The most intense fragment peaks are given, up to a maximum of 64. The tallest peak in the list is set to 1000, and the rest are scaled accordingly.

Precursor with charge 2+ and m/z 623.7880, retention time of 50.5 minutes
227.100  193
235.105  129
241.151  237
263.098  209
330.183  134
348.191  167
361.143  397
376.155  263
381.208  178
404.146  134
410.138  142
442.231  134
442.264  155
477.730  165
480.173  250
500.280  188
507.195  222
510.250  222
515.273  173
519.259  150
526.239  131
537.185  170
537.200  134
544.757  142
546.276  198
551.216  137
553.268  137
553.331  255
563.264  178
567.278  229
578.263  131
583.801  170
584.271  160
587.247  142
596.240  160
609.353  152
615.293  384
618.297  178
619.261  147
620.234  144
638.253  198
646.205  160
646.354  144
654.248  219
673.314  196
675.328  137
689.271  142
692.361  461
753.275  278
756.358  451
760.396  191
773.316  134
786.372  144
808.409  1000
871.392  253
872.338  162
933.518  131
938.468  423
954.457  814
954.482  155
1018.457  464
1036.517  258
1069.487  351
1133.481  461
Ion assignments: 348.191 (a3); 381.208 (y3); 510.250 (y4); 620.234 (b5-H2O); 638.253 (b5); 673.314 (b6-CH4SO); 692.361 (y6-CH4SO); 756.358 (y6); 871.392 (y7); 954.457 (y8-CH4SO); 1018.457 (y8); 1069.487 (y9-CH4SO); 1133.481 (y9)
Match: IDFDM[+15.9949]VEYAK
Probability: 0.99
Formula: C56H83N11O19S | Calculated monoisotopic mass: 1245.5587 Da | Precursor error: +2.2 ppm | Share of listed intensity explained: 30% | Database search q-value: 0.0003 | Measured neutral mass: 1245.561 Da

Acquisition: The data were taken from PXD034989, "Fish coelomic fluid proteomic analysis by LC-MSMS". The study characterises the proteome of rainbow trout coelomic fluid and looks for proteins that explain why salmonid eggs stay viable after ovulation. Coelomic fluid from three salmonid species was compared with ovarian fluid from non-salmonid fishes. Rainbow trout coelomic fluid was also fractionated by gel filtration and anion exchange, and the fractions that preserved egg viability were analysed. Proteins were cut into peptides with trypsin. Instrument used: timsTOF Pro.